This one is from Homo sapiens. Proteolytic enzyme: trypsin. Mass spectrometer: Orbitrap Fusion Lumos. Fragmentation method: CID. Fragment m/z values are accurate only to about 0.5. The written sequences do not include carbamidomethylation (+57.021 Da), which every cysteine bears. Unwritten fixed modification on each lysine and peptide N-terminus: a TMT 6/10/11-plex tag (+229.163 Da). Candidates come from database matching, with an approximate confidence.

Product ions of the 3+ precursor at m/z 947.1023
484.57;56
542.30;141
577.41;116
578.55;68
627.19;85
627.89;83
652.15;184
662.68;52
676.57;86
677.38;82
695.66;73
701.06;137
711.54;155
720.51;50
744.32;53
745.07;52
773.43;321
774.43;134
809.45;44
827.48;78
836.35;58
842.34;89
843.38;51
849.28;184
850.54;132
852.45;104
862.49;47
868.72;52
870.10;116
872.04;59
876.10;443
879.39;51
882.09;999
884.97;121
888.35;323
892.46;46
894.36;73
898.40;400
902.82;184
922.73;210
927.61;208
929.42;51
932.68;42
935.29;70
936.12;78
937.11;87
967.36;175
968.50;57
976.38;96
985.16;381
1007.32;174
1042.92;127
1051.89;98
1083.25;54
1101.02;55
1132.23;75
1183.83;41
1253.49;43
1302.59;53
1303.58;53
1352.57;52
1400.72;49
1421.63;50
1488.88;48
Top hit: RSS[+79.9663]PDDGNDVSPYSLS[+79.9663]PVSNK (0.65); RS[+79.9663]SPDDGNDVSPYSLS[+79.9663]PVSNK (0.20); RSS[+79.9663]PDDGNDVSPYS[+79.9663]LSPVSNK (0.10)
Positional isomers that this scan does not fully resolve.
Species: Homo sapiens; Measured neutral mass: 2838.285 Da
Annotated peaks (top candidate): b16-H3PO4²⁺ = 985.16; y15-H3PO4²⁺ = 888.35; y5 = 773.43; y10-H3PO4²⁺ or y9²⁺ = 652.15; b6 = 967.36; b7-NH3 = 1007.32; b11-H2O²⁺ = 711.54; b3-H3PO4 = 542.30; y10²⁺ = 701.06; y5 M+1 = 774.43; b13²⁺ = 850.54; b14-H2O²⁺ = 884.97; y3 = 577.41; b5 = 852.45; y17²⁺ or y18-H3PO4²⁺ = 1051.89; y15²⁺ = 937.11; y4 = 676.57; b9²⁺ = 627.19; b18²⁺ = 1132.23; y11-H3PO4²⁺ = 695.66; b6 M+1 = 968.50; b18-H3PO4²⁺ = 1083.25; y10-H3PO4 = 1302.59; y11²⁺ = 744.32; b10 = 1352.57; b11-H2O = 1421.63; y10 = 1400.72; y12-H3PO4 = 1488.88; b9 = 1253.49